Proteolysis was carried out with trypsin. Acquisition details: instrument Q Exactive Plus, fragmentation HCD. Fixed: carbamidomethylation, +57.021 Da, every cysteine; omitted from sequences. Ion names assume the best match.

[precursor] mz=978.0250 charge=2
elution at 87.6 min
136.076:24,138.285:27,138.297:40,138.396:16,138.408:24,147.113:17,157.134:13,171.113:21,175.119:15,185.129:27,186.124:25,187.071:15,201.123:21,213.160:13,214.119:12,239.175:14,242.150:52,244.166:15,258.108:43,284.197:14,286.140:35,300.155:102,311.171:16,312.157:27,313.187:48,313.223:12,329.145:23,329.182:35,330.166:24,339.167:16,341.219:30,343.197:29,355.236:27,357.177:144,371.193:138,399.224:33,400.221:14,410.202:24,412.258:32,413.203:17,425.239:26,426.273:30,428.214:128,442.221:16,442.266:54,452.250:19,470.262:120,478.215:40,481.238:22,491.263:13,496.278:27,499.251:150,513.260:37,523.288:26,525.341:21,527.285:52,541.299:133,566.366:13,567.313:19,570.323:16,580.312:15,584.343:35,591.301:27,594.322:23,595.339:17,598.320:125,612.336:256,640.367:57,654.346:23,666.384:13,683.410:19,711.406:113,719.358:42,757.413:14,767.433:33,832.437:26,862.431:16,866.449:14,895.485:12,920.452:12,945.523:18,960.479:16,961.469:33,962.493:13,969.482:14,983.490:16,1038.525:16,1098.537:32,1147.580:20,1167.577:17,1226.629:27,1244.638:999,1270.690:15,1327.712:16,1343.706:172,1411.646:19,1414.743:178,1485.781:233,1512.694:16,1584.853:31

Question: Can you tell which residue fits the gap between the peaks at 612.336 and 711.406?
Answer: Spacing 99.070 -> valine (V), residue mass 99.068.

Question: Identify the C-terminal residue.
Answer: Lysine, written K.

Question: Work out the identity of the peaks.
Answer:
147.113 → y1
157.134 → a2
171.113 → int. AV
185.129 → b2
187.071 → int. AD
201.123 → int. LS
242.150 → int. IQ
258.108 → int. ADA
286.140 → int. DAV
300.155 → b3
311.171 → int. QLS-H2O
312.157 → int. LSE-H2O
313.187 → int. AVAA
329.182 → int. QLS
330.166 → int. LSE
341.219 → int. VAAV
343.197 → a4
355.236 → int. IIQ
357.177 → int. ADAV
371.193 → b4
413.203 → int. PSDI
442.266 → a5
452.250 → b5-H2O
470.262 → b5
478.215 → y4
523.288 → b6-H2O
541.299 → b6
584.343 → a7
591.301 → y5
594.322 → b7-H2O
612.336 → b7
654.346 → int. PSDIIQ
683.410 → a8
711.406 → b8
719.358 → y6
832.437 → y7
895.485 → b10
945.523 → y8
1147.580 → y10
1226.629 → y11-H2O
1244.638 → y11
1343.706 → y12
1414.743 → y13
1485.781 → y14
1584.853 → y15

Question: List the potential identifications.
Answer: {"IADAVAAVPSDIIQLSEDK": 0.99}

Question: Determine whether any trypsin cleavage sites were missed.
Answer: Count: 0.